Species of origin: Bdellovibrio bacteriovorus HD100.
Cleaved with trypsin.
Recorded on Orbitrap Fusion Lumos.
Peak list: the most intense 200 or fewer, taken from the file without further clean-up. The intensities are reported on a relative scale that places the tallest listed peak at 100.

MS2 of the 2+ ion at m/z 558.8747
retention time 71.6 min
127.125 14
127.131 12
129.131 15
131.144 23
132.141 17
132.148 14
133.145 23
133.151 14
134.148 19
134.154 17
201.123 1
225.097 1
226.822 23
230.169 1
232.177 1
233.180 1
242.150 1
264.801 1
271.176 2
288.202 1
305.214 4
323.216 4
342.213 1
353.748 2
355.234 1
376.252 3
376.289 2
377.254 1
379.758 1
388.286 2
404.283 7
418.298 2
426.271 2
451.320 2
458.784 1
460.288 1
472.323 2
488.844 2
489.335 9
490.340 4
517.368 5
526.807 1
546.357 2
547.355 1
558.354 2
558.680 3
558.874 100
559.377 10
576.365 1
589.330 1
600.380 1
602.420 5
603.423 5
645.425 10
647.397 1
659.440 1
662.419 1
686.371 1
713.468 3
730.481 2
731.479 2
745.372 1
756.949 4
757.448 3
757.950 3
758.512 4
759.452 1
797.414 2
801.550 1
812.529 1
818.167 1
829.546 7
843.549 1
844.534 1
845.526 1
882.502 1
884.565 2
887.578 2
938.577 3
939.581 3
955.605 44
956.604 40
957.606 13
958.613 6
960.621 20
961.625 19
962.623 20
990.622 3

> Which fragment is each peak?
127.125  reporter
127.131  reporter
129.131  reporter
131.144  reporter
132.141  reporter
132.148  reporter
133.145  reporter
133.151  reporter
134.148  reporter
134.154  reporter
271.176  y2-NH3
288.202  y2
305.214  tag ion
342.213  y3-NH3
376.289  a1
404.283  b1
472.323  y4
517.368  b2
558.874  prec^2
559.377  prec^2+i
600.380  y5
645.425  b3
713.468  y6
758.512  b4
801.550  a5
829.546  b5

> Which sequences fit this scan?
[TMTpro]-VIQLAIR (prob. 0.95)

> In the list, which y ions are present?
y2, y4, y5 and y6.

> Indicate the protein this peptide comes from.
Transcription-repair-coupling factor (mfd, Q6MGN1), residues 1130 to 1136.

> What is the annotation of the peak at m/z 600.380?
The peak at m/z 600.380 comes from y5, that is, the last 5 residues (QLAIR), charge 1+.

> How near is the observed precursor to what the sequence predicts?
Computed m/z 558.8748, giving -0.2 ppm error.